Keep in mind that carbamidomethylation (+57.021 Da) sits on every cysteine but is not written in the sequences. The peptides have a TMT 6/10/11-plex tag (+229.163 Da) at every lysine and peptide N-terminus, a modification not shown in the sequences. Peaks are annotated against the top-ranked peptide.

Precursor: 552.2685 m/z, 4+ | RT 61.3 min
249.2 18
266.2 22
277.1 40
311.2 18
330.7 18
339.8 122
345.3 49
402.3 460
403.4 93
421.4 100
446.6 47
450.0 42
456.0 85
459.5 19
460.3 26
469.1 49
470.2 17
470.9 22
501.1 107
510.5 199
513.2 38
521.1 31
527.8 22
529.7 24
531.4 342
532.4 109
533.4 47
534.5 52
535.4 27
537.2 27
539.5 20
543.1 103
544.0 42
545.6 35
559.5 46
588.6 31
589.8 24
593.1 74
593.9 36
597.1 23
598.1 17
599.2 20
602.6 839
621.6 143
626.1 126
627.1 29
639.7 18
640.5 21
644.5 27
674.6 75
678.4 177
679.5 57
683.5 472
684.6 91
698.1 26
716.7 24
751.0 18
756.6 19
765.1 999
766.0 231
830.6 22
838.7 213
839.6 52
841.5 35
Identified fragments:
y6^2+	339.8
y3	345.3
y4	402.3
y4 isotope	403.4
y7^2+	421.4
b9^3+	456.0
b10^3+	510.5
y5	531.4
y5 isotope	532.4
b13^3+ or y15^3+	621.6
y6	678.4
y6 isotope	679.5
b9^2+	683.5
b10^2+	765.1
b11^2+	838.7
y7	841.5
Candidate: NHEPHQETYYFEGGIR
Assignment confidence: 90%
Precursor mass error: +0.3 ppm | Intensity explained: 57% | Backbone bonds with an ion: 5 of 15

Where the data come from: Taxonomy: Synechococcus elongatus PCC 7942 = FACHB-805. Conditions of this sample: strain: PCC 7942; time: dawn; extract: soluble supernatant fraction. Protein digestion was performed with trypsin. Note that the data were acquired on Orbitrap Fusion Lumos with CID fragmentation. Low-resolution MS/MS; allow 0.5 m/z on fragment masses.